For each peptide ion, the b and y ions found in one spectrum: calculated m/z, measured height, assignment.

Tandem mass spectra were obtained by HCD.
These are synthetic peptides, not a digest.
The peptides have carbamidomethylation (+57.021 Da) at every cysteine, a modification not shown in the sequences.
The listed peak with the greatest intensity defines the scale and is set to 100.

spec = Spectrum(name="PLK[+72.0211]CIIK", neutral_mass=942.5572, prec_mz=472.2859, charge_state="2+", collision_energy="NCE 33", mz=[147.113,211.144,260.197,373.281,411.260,533.312], I=[100,15,32,6,48,11], annotation=["y1","b2","y2","y3","b3","y4"])

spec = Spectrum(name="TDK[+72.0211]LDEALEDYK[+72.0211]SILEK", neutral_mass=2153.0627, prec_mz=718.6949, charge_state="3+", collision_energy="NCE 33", mz=[147.113,389.239,417.198,589.356,789.472,845.389,1067.562,1196.604], I=[100,50,72,98,76,77,53,67], annotation=["y1","y3","b3","y5","y6","b7","y8","y9"])

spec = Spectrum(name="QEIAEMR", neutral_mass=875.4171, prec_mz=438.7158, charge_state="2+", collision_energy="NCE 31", mz=[175.119,258.108,306.159,310.165,371.193,435.202,506.239,619.323,702.313,748.366], I=[100,10,37,5,4,22,74,57,1,9], annotation=["y1","b2","y2","y5²⁺","b3","y3","y4","y5","b6","y6"])

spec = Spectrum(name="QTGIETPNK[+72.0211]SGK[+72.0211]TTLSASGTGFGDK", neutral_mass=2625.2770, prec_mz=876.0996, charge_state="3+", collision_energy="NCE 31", mz=[147.113,230.114,262.140,287.135,319.161,400.219,420.198,466.230,523.251,529.262,570.780,624.299,630.309,681.320,749.873,768.352,793.389,839.389,841.405,893.447,894.455,926.421,950.468,998.995,1002.000,1039.505,1041.521,1049.519,1052.524,1128.553,1140.553,1154.569,1241.601,1486.738,1587.786], I=[13,46,5,6,21,2,2,9,15,27,10,27,29,39,5,50,1,83,43,4,4,100,11,5,42,40,18,2,15,3,53,5,30,20,6], annotation=["y1","b2","y2","b3","y3","b4","y9²⁺","y4","y5","b5","y12²⁺","y6","b6","y7","y15²⁺","y8","y16²⁺","y9","b8","y17²⁺","b16²⁺","y10","y18²⁺","y19²⁺","b19²⁺","y11","b9","y20²⁺","b20²⁺","b10","y12","b22²⁺","y13","b13","b14"])

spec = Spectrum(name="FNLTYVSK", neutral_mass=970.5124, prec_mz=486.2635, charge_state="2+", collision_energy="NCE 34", mz=[147.113,234.145,262.119,333.213,496.277,597.324,639.314,710.408,824.451], I=[100,14,11,6,6,12,14,8,6], annotation=["y1","y2","b2","y3","y4","y5","b5","y6","y7"])

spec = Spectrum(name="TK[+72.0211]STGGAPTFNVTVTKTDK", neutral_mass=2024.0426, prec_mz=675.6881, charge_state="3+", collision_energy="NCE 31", mz=[147.113,182.097,262.140,296.669,302.171,346.203,363.187,386.695,389.203,396.727,437.219,446.261,491.282,503.282,510.753,547.272,567.775,576.817,592.330,617.309,667.833,675.867,691.398,711.385,739.896,768.407,772.384,792.446,818.931,862.447,873.431,882.462,891.515,962.505,1005.557,1134.543,1152.626,1253.674,1350.726,1421.763,1535.806], I=[14,1,3,6,41,7,17,4,18,4,5,12,6,9,2,2,2,2,17,1,3,100,10,1,3,6,1,42,1,20,8,3,13,2,10,3,12,7,11,1,1], annotation=["y1","y3²⁺","y2","y5²⁺","b2","y6²⁺","y3","b8²⁺","b3","y7²⁺","b9²⁺","y8²⁺","y4","y9²⁺","b10²⁺","b5","b11²⁺","y10²⁺","y5","b12²⁺","b13²⁺","y12²⁺","y6","y13²⁺","y14²⁺","y15²⁺","b8","y7","y16²⁺","y17²⁺","b9","b17²⁺","y8","y18²⁺","y9","b11","y10","y11","y12","y13","y15"])

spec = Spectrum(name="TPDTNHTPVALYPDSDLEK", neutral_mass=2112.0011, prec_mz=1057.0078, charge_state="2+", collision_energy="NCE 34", mz=[147.113,199.108,276.155,314.135,389.239,504.266,529.225,591.298,666.284,767.332,803.378,805.378,963.453,966.441,1034.490,1079.526,1147.574,1150.563,1310.638,1346.684,1447.731], I=[20,6,19,11,27,16,13,38,25,47,100,12,9,31,15,16,26,12,23,66,14], annotation=["y1","b2","y2","b3","y3","y4","b5","y5","b6","b7","y7","b15²⁺","b9","y8","b10","y9","b11","y10","b12","y12","y13"])

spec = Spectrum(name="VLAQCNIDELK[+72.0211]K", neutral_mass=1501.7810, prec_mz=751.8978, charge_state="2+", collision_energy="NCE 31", mz=[147.113,213.160,284.197,347.229,412.255,460.313,589.356,610.303,704.383,817.467,914.440,931.509,1043.483,1356.683], I=[71,100,26,33,8,41,42,14,49,26,7,21,4,1], annotation=["y1","b2","b3","y2","b4","y3","y4","y9²⁺","y5","y6","b8","y7","b9","b11"])

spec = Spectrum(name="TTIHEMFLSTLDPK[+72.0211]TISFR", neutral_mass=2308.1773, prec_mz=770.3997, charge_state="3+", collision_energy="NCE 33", mz=[175.119,203.103,322.187,409.219,412.237,430.702,453.246,460.764,487.244,518.277,522.303,530.760,582.288,623.351,713.329,823.467,860.397,920.520,973.481,1035.547,1060.513,1148.631,1161.561,1249.679,1274.645,1336.711,1389.672], I=[6,1,4,12,1,1,7,45,2,3,8,1,14,25,16,11,29,100,17,28,4,5,1,2,1,3,4], annotation=["y1","b2","y2","y3","y6²⁺","b7²⁺","b4","y7²⁺","b8²⁺","y8²⁺","y4","b9²⁺","b5","y5","b6","y6","b7","y7","b8","y8","b9","y9","b10","y10","b11","y11","b12"])

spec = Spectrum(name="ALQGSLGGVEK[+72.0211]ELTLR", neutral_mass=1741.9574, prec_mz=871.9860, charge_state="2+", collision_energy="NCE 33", mz=[175.119,185.128,288.203,313.187,370.208,457.241,502.335,627.346,631.377,831.493,960.536,1059.604,1116.626,1173.647,1286.731,1373.763,1430.785], I=[64,27,28,18,16,16,97,18,33,21,37,13,49,100,27,18,30], annotation=["y1","b2","y2","b3","b4","b5","y4","b7","y5","y6","y7","y8","y9","y10","y11","y12","y13"])

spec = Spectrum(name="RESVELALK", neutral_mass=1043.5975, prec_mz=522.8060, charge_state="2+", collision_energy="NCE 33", mz=[147.113,260.197,286.151,301.151,331.234,357.693,373.183,393.211,444.318,472.251,573.361,601.294,714.378,759.461,785.415,888.504,898.499], I=[47,27,2,3,9,6,2,4,6,4,1,49,43,1,100,2,36], annotation=["y1","y2","b2","b5²⁺","y3","b6²⁺","b3","b7²⁺","y4","b4","y5","b5","b6","y7","b7","y8","b8"])

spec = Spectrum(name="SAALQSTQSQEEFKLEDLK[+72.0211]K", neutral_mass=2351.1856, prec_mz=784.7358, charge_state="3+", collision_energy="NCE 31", mz=[147.113,159.076,230.114,343.198,347.229,409.237,460.313,546.819,558.288,575.340,659.336,675.861,704.383,739.891,768.370,783.406,787.394,817.467,897.960,941.476,945.562,1005.505,1062.047,1092.630,1097.566,1350.715,1478.774,1565.806,1777.860], I=[23,71,100,28,22,2,18,2,8,7,11,1,7,12,29,7,1,21,13,56,12,24,18,6,4,2,4,5,1], annotation=["y1","b2","b3","b4","y2","y6²⁺","y3","y8²⁺","b6","y4","b7","y10²⁺","y5","y11²⁺","b14²⁺","y12²⁺","b8","y6","y14²⁺","y15²⁺","y7","y16²⁺","y17²⁺","y8","y18²⁺","y10","y11","y12","b16"])